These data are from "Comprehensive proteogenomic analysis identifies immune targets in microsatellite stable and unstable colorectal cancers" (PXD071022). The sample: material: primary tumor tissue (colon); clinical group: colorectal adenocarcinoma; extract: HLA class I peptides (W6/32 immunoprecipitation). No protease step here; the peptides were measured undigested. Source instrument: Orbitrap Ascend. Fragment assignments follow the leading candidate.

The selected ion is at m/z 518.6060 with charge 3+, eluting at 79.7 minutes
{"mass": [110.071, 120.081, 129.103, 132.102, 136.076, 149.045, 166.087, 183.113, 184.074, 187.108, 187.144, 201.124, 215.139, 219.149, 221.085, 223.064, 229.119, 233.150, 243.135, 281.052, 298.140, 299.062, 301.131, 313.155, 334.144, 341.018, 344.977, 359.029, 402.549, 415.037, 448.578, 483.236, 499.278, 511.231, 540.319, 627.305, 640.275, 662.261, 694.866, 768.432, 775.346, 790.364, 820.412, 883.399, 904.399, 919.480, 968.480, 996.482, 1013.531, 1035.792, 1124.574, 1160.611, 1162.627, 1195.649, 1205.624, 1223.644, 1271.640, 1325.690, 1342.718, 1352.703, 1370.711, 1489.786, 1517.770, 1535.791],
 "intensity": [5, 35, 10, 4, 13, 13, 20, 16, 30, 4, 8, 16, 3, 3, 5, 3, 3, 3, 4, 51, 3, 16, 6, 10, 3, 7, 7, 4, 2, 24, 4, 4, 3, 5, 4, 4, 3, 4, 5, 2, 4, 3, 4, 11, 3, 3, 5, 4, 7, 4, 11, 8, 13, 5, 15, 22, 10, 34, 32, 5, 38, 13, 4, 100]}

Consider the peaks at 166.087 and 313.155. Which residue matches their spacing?
For a gap of 147.068, the match is phenylalanine (F), with residue mass 147.068.

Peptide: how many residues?
12 amino acid residues.

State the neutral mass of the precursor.
1552.796 Da. Working: subtract the proton mass 1.00728 from the m/z, then multiply by 3.

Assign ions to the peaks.
imm H = 110.07, imm F = 120.08, imm Y = 136.08, y1 = 166.09, a2 = 201.12, b2 = 229.12, y2 = 313.16, b4-H2O = 511.23, y4 = 540.32, b5-H2O = 640.28, b11^2+ = 694.87, y6 = 768.43, b7-H2O = 883.40, b8-H2O = 996.48, b9-H2O = 1124.57, y9 = 1162.63, b10-H2O = 1223.64, y10 = 1325.69, b11-H2O = 1370.71

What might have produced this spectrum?
EVYHEKDIKVFF
Match probability: 99%

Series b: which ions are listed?
b2 and b11.

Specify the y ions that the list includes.
y1, y2, y4, y6, y9 and y10.

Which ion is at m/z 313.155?
The ion y2 accounts for m/z 313.155: the last 2 residues (FF), charge 1+.

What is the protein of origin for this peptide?
Procollagen-lysine,2-oxoglutarate 5-dioxygenase 2 (PLOD2, O00469), residues 336 to 347.